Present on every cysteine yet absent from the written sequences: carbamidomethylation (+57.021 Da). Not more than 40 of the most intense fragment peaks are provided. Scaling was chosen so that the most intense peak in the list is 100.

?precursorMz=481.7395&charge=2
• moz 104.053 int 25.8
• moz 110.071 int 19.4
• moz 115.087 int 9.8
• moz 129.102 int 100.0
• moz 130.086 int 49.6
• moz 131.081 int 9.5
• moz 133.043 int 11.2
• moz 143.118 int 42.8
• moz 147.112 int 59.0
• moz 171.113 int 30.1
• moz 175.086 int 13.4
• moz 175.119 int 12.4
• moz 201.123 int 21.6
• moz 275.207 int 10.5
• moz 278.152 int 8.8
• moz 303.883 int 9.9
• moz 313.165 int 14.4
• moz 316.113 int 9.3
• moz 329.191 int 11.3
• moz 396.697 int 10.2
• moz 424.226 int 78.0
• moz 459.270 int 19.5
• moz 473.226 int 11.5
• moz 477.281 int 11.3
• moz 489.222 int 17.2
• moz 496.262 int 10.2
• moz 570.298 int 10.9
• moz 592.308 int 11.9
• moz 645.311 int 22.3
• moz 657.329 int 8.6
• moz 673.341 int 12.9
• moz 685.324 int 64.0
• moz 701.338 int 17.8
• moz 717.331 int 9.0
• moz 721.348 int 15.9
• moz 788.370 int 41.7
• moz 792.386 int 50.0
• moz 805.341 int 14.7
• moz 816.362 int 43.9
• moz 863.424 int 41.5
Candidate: DIRENGMK
Match probability: 0.90
Matched intensity: 53%
Cleavages seen: 3 of 7
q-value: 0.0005
Measured neutral mass: 961.464 Da
Order not fixed by the main ion series: I2-G6
Peak labels: immonium M = 104.05, y_1-H2O = 129.10, y_1-NH3 = 130.09, y_1 = 147.11, a_2 = 201.12, y_2 = 278.15, y_7²⁺ = 424.23, precursor-NH3²⁺ = 473.23, a_6 = 657.33, b_6 = 685.32, y_6-NH3 = 717.33, a_7 = 788.37, b_7 = 816.36
Likely interfering peptide: SACGVCPGR [z=2] - y_1 = 175.12, y_3 = 329.19, y_4 = 489.22, y_6 = 645.31, y_7 = 805.34

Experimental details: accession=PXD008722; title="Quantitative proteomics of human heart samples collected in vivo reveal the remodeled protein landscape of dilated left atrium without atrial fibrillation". Sample from Homo sapiens. Conditions of this sample: material: right atrium biopsy; clinical group: mitral valve regurgitation; fraction: 9. The protease used was trypsin. Fragmentation was carried out by HCD, with Q Exactive as the instrument.